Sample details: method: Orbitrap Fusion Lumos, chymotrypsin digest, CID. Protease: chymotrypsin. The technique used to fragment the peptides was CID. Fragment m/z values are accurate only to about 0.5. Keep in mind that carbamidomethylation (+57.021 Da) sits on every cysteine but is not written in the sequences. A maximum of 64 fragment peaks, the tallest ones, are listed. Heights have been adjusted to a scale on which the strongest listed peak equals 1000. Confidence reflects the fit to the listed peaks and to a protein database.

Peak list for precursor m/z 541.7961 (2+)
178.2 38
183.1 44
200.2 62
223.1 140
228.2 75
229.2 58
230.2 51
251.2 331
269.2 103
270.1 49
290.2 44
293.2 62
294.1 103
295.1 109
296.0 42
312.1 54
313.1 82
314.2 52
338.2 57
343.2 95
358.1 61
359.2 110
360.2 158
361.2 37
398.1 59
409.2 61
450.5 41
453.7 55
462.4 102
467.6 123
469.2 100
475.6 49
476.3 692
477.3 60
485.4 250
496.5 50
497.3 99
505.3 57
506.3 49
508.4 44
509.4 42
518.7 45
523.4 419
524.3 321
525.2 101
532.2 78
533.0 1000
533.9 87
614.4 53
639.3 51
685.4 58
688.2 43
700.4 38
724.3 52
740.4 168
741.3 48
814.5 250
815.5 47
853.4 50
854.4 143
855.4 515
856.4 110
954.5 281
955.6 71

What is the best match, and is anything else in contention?
#1 KVDTVAAEHL, high, 99%

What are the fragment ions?
  200.2 a2+
  228.2 b2+
  251.2 y2-H2O+
  269.2 y2+
  343.2 b3+
  398.1 y3+
  469.2 y4+
  476.3 b9++
  533.0 prec-H2O++
  614.4 b6+
  639.3 y6+
  685.4 b7+
  740.4 y7+
  741.3 y7+ iso1
  814.5 b8+
  815.5 b8+ iso1
  855.4 y8+
  856.4 y8+ iso1
  954.5 y9+
  955.6 y9+ iso1

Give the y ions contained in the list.
y2, y3, y4, y6, y7, y8 and y9.

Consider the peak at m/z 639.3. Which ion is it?
m/z 639.3 = y6+; the last 6 residues (VAAEHL), charge 1+.

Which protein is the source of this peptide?
Ephrin type-B receptor 4 (EPHB4, P54760), residues 137 to 146.

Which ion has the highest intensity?
That's prec-H2O++ at m/z 533.0, in other words the whole peptide after loss of water.